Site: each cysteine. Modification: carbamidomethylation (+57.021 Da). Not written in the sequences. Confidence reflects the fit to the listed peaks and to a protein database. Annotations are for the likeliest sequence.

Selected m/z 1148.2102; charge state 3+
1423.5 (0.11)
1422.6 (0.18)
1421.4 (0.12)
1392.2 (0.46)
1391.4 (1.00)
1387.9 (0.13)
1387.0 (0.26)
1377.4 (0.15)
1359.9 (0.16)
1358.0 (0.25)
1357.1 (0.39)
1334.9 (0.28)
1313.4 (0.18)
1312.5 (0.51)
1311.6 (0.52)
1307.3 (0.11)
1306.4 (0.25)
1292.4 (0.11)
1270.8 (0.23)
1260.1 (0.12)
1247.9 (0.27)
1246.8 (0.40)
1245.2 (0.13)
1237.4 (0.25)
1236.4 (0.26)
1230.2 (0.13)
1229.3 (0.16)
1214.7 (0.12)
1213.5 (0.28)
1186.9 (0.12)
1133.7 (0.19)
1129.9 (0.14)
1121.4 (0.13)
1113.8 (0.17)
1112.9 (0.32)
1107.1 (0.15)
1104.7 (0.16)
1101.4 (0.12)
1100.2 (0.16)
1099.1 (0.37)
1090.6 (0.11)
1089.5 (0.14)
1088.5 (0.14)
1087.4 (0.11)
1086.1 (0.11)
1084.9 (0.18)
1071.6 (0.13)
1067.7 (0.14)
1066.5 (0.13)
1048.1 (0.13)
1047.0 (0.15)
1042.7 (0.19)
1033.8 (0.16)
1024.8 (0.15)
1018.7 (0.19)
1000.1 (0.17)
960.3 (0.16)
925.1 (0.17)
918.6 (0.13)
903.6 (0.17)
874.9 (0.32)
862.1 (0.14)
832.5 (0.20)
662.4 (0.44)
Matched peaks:
* 662.4 = y5
* 832.5 = y7
* 862.1 = b14²⁺
* 903.6 = y8
* 918.6 = b15²⁺
* 1018.7 = y9
* 1042.7 = b17²⁺
* 1099.1 = b18²⁺
* 1133.7 = y10
* 1213.5 = b20²⁺
* 1246.8 = y11
* 1247.9 = y11+i
* 1270.8 = b21²⁺
* 1306.4 = b22²⁺
* 1334.9 = b23²⁺
* 1359.9 = y12
* 1391.4 = b24²⁺
Putative peptide: IMDFLSHHPESCHMLTFLLDDAGIPLNYR
ID confidence: 0.90
Runners-up: none
Mass error: -6.4 ppm; Share of listed intensity explained: 36%; Backbone bonds with an ion: 10 of 28; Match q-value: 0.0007; Observed mass: 3441.609 Da; Stretches of unproven order: I1-M14, T16-F17, P25-R29

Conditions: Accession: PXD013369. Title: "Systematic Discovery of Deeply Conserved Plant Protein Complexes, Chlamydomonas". The biological source of the sample is Chlamydomonas reinhardtii. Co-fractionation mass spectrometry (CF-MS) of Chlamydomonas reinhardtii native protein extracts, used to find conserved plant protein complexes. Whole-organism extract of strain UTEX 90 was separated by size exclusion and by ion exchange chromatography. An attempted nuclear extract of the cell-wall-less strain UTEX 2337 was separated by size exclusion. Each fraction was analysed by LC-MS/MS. The sample: run type: fraction series; strain: UTEX 2337 (cell wall-less); material: whole cells; extract: nuclear extract (CelLytic PN kit); method: size exclusion fractionation (BioSep-SEC-s4000), Orbitrap Fusion; fraction: 34. The protease here was trypsin. MS2 resolution: low (0.5 m/z tolerance).